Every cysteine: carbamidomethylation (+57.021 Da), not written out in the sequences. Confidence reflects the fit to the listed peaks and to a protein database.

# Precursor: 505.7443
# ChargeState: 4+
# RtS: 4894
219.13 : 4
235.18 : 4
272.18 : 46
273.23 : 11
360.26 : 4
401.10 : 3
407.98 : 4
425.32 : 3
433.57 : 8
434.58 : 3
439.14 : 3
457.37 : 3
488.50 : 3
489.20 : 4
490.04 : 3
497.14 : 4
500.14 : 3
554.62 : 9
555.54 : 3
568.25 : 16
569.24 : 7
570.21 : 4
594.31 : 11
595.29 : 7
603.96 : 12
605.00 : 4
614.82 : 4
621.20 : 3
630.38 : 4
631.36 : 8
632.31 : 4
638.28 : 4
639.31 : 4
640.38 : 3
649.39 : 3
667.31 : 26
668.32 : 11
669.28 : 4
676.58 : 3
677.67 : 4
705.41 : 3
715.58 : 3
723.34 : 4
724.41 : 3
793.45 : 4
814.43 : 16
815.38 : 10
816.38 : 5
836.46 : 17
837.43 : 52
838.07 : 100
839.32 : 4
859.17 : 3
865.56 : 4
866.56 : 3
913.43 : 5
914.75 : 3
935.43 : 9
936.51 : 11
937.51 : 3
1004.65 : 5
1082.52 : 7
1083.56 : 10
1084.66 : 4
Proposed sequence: GHEDEVFVLEPHPFDPR
P(correct): 0.99
Elemental formula: C92H130N24O28; Matched intensity: 33%; Bond coverage: 8 of 16; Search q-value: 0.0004; Protein: PH-interacting protein (PHIP, Q8WWQ0); Position in protein: 464-480; Taxon: Homo sapiens; Measured neutral mass: 2018.948 Da; Peptide ends: one end was not made by the enzyme; Stretches of unproven order: G1-D4, L9-E10, P11-H12, P13-D15, P16-R17
Fragment assignments: y2 = 272.18; y7 2+ = 433.57; b4 = 439.14; b8 2+ = 457.37; y9 2+ = 554.62; b5 = 568.25; b5 iso1 = 569.24; y10 2+ = 603.96; y5 = 631.36; y5 iso1 = 632.31; b6 = 667.31; b6 iso1 = 668.32; b7 = 814.43; b7 iso1 = 815.38; y7 = 865.56

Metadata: Sample from Homo sapiens. Sample details: strain: HEK293 Flp-In T-REx; material: centrosome-nucleus complexes; extract: streptavidin pull-down (BioID). Enzyme used for proteolysis: trypsin. Fragmentation by CID; spectra measured on Orbitrap Fusion. Fragment tolerance: 0.5 m/z.